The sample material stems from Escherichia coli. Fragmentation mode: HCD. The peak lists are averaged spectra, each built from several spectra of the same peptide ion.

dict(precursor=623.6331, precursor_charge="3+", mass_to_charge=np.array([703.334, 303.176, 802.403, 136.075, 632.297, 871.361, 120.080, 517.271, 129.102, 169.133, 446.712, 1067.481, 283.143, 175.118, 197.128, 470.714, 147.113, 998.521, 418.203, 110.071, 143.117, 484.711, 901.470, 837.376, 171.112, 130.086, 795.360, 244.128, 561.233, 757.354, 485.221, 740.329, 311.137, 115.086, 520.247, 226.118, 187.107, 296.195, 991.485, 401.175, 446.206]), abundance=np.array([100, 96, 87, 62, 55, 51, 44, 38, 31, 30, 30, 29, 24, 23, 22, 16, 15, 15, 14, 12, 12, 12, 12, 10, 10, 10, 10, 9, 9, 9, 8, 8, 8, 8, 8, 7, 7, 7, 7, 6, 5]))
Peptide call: FYDKEGMPVVADVDQR
Posterior probability: 0.99
Explained intensity: 82%; Bond coverage: 11 of 15; Protein match: Uncharacterized transcriptional regulator YjhU (yjhU, P39356); Protein's organism: Escherichia coli
Explained peaks: 175.118 [y(1) +R] | 303.176 [y(2) +Q] | 418.203 [y(3) +D] | 517.271 [y(4) +V] | 632.297 [y(5) +D] | 703.334 [y(6) +A] | 802.403 [y(7) +V] | 901.470 [y(8) +V] | 998.521 [y(9) +P] | 520.247 [y(14) 3+] | 311.137 [b(2) +FY] | 740.329 [b(6)] | 871.361 [b(7) +M] | 484.711 [b(8) 2+ +P] | 1067.481 [b(9) +V] | 401.175 [y(3)-NH3] | 283.143 [a(2)] | 143.117 [int VA-CO] | 169.133 [int PV-CO] | 171.112 [int VA] | 197.128 [int PV] | 244.128 [int DK] | 296.195 [int PVV] | 446.206 [int KEGM] | 120.080 [immonium F] | 136.075 [immonium Y] | 485.221 [b(8) 2+ isotope]